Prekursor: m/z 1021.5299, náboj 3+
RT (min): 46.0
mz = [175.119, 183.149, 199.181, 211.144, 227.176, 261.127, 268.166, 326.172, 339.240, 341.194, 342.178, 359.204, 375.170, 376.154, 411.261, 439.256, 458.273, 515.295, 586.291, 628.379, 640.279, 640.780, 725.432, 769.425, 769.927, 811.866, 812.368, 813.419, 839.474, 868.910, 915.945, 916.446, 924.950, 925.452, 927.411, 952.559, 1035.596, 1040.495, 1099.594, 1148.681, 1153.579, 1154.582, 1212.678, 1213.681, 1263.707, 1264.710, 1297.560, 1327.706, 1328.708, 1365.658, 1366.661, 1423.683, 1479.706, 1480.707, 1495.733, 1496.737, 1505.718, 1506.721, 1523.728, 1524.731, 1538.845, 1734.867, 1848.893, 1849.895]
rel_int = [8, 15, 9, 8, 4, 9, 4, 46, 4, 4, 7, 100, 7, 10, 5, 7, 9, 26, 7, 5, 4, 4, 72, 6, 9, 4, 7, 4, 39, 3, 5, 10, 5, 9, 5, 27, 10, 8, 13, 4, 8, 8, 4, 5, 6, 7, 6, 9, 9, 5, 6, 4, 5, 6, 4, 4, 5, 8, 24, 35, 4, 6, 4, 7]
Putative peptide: QVPVC[+57.0215]C[+57.0215]FTFGIPNESIIERLKEANIK (confidence 0.60); alternatively AGATNAGLLAAQM[+15.9949]ISAFDETIAARLEERR (confidence 0.10); alternatively anything else (confidence 0.30)
Different peptides fit this precursor.
Neutral mass: 3061.568 Da
Peak annotations (best match): 1849.895 b16

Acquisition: Crosslinking mass spectrometry was used to probe how binding of the delta subunit and HelD reshapes Bacillus subtilis RNA polymerase. RNAP purified from a helD/rpoE deletion strain was assembled alone, with delta, with HelD, or with both. Each complex was crosslinked with sulfo-SDA and analysed unfractionated and as size-exclusion fractions enriched for crosslinked peptides. Sample details: organism: Bacillus subtilis; material: purified RNA polymerase complex; genotype: RNAP from helD and rpoE (delta) deletion strain; treatment: none (RNAP alone); extract: SEC-enriched crosslinked peptides; fraction: SEC fraction 5. Proteolytic enzyme: trypsin. Mass spectrometer: Orbitrap Fusion Lumos.